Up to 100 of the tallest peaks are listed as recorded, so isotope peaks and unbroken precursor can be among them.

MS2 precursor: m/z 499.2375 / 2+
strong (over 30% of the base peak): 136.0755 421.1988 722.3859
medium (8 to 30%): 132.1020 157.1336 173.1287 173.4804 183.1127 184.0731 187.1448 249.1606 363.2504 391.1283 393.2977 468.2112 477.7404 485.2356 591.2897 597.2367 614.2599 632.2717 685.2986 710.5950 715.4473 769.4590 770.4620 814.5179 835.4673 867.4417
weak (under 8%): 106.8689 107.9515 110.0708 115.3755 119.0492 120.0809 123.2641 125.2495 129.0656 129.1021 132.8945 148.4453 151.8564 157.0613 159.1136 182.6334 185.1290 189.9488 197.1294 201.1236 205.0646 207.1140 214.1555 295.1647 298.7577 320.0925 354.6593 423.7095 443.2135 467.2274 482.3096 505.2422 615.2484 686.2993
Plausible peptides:
  QIADGM(ox)AYI	confident, 98%
PTMs: oxidation on M6 | Formula: C43H68N10O15S | Intensity explained: 29% | From protein: Tyrosine-protein kinase Yes (YES1, P07947) | Residues: 379-387 | Protein's organism: Homo sapiens | Measured neutral mass: 996.460 Da
Peak annotations: 132.1020 (y1); 295.1647 (y2); 485.2356 (b5); 632.2717 (b6); 467.2274 (b5-H2O); 468.2112 (b5-NH3); 614.2599 (b6-H2O); 615.2484 (b6-NH3); 214.1555 (a2); 320.0925 (internal DGM(ox)); 391.1283 (internal ADGM(ox)); 136.0755 (imm. Y)

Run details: The sample was sourced from Homo sapiens. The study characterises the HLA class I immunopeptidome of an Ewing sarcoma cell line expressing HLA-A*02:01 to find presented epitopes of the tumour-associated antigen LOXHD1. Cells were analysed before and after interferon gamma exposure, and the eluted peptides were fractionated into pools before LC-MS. Sample conditions: run type: fraction series; strain: SK-N-MC expressing HLA-A*02:01; material: cells; health: Ewing sarcoma; treatment: untreated; extract: HLA class I peptides (bb7.2 immunoprecipitation); fraction: 1. The analysis was done without digesting the sample with a protease. Spectra from Orbitrap Fusion.